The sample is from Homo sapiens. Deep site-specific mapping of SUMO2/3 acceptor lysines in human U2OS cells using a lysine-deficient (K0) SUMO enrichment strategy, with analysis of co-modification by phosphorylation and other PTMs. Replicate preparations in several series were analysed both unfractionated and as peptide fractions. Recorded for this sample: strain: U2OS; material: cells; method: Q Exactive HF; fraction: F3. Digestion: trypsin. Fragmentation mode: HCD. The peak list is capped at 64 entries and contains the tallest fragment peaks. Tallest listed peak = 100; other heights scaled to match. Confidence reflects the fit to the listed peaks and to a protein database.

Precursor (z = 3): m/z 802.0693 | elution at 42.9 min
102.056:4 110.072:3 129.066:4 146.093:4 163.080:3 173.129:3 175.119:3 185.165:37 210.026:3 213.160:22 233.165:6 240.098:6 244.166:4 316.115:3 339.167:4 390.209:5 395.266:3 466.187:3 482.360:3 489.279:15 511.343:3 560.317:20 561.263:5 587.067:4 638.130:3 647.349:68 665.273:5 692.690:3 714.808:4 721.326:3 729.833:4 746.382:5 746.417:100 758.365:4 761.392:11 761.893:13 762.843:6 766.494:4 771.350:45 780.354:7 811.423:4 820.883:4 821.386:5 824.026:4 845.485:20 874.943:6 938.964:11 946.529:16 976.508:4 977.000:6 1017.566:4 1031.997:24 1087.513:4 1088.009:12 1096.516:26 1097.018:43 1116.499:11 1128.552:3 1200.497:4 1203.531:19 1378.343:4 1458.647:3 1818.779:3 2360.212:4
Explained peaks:
175.119	y1 +R
390.209	y3 +QS
489.279	y4 +V
560.317	y5 +A
647.349	y6 +S
746.417	y7 +V
845.485	y8 +V
946.529	y9 +T
1017.566	y10 +A
938.964	y18^2+
1031.997	y20^2+ +GE
1096.516	y21^2+ +E
213.160	b2 +LV
1116.499	b10
1203.531	b11 +S
1458.647	b14 +PSA
729.833	b14^2+
780.354	b15^2+ +T
1087.513	y21-H2O^2+
1088.009	y21-NH3^2+
771.350	b15-H2O^2+
820.883	b16-H2O^2+
185.165	a2
316.115	internal-EGE
102.056	imm(E)
821.386	b16-H2O^2+ M+1
1097.018	y21^2+ M+1
Possible identities:
#1 LVEGEEGRMDSPSATVVSAVQSR (confident)
Calculated mass: 2403.1700 Da | Explained intensity: 77% | Protein match: Keratin, type II cytoskeletal 80 (KRT80, Q6KB66) | Position in protein: 386-408 | Species: Homo sapiens | Neutral mass: 2403.186 Da